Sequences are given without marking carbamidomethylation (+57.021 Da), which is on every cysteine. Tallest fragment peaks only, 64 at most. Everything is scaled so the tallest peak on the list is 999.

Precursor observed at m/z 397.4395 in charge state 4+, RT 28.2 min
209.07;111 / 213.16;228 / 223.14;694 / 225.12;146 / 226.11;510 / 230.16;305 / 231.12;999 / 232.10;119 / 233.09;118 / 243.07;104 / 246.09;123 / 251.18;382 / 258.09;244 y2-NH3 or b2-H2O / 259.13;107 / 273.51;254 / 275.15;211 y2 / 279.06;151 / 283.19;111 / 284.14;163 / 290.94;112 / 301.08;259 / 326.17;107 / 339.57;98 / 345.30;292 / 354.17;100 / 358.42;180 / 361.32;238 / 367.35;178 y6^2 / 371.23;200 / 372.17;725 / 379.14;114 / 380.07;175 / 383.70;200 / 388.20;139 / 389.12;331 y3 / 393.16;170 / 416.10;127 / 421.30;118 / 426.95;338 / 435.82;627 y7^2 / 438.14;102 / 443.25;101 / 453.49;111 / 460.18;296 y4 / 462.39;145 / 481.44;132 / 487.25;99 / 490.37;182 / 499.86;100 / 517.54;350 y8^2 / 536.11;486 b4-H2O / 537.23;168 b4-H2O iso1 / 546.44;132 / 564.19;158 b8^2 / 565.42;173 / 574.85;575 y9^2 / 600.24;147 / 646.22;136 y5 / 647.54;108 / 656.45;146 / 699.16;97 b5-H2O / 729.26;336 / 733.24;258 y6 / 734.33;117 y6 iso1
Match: QFYDYHSWANKK (very strong, 99%)
PTMs: none
Formula: C75H99N19O20
Theoretical neutral mass: 1585.7314 Da
Bonds covered: 8 of 11
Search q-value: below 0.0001
Protein: Uncharacterized protein YisT (yisT, O07939)
Residues: 6-17
Organism: Bacillus subtilis
Measured neutral mass: 1585.729 Da
Stretches of unproven order: Q1-Y3

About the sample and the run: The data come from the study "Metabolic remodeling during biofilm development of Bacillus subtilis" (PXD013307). Organism of origin: Bacillus subtilis subsp. subtilis NCIB 3610 = ATCC 6051 = DSM 10. Conditions of this sample: strain: NCIB 3610; material: pellicle biofilm cells; time: 28 h. Enzyme: trypsin. For these spectra the fragmentation method was HCD. Expect fragment mass errors of up to 0.5 m/z.